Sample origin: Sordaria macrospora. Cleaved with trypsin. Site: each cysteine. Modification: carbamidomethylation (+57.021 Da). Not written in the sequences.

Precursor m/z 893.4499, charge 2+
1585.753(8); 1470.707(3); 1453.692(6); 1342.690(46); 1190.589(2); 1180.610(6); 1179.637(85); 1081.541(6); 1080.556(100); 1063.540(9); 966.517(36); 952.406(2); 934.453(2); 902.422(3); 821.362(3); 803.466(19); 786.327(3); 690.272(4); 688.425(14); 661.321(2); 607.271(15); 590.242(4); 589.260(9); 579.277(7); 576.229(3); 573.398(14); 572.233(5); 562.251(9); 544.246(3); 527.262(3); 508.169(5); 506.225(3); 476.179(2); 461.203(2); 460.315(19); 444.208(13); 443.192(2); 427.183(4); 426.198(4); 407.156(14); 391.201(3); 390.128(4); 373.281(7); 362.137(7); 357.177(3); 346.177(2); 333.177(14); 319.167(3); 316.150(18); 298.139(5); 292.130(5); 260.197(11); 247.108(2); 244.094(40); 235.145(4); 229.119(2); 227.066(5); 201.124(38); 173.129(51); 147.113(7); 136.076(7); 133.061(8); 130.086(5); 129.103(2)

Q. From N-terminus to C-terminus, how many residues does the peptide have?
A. Residue count: 15.

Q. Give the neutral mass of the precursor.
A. Neutral mass: 1784.885 Da; formula: (m/z − 1.00728) × 2.

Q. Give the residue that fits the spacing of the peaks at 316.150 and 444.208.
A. The peaks are 128.058 apart, matching glutamine (Q) with residue mass 128.059.

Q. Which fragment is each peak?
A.
y1	147.113
y2	260.197
y3	373.281
y4	460.315
y5	573.398
y6	688.425
y8	966.517
y9	1080.556
y10	1179.637
y11	1342.690
b2	201.124
b3	316.150
b4	444.208
b5	607.271
y1-H2O	129.103
y1-NH3	130.086
y9-NH3	1063.540
b3-H2O	298.139
b4-H2O	426.198
b4-NH3	427.183
b5-H2O	589.260
b5-NH3	590.242
a2	173.129
a5	579.277
int(LD)	229.119
int(DQ)	244.094
int(QY)	292.130
int(LDQ)	357.177
int(QYV)	391.201
int(DQY)	407.156
int(DQYV)	506.225
int(NYDD)	508.169
Imm-Y	136.076

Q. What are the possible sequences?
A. SLDQYVNYDDLSLLK 99%